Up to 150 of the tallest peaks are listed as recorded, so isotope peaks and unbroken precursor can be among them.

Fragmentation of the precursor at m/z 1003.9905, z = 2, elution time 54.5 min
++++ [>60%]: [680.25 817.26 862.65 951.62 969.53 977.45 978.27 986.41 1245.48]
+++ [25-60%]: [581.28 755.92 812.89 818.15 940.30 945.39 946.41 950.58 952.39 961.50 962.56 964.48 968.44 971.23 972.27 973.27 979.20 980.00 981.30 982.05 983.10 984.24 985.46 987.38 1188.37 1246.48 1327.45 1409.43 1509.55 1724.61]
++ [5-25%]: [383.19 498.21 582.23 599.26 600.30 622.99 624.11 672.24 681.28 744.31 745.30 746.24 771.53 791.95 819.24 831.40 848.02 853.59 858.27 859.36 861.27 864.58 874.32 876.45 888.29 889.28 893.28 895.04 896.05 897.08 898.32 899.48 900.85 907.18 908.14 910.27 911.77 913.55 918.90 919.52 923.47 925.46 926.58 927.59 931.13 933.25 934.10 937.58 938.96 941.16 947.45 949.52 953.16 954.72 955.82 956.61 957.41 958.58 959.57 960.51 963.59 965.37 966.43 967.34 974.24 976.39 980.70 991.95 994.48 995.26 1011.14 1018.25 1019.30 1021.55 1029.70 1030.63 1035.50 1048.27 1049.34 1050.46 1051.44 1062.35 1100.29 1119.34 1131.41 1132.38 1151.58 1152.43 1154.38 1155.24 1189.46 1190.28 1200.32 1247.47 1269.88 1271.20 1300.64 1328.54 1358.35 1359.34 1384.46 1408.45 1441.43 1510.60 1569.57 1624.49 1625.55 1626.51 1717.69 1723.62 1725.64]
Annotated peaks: 680.25 [y8], 817.26 [y9], 888.29 [y10], 945.39 [y11], 1131.41 [y12], 1188.37 [y13], 1245.48 [y14], 1509.55 [y16], 812.89 [y17^2], 1723.62 [y18], 862.65 [y18^2], 918.90 [y19^2], 383.19 [b3], 498.21 [b4], 599.26 [b5], 876.45 [b8], 1062.35 [b9], 581.28 [b5-18], 744.31 [b6-18], 858.27 [b8-18], 582.23 [b5-18+i], 600.30 [b5+i], 681.28 [y8+i], 745.30 [b6-18+i], 818.15 [y9+i], 859.36 [b8-18+i], 889.28 [y10+i], 1132.38 [y12+i], 1189.46 [y13+i], 1246.48 [y14+i], 1510.60 [y16+i]
Best match: [+57.0215]-IIVDTYGGWGAHGGGAFSGK
Probability correct: 60%
Precursor neutral mass: 2005.966 Da

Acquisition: Peptides were generated by digestion with trypsin. Fragmentation mode: CID. Low-resolution MS/MS; allow 0.5 m/z on fragment masses.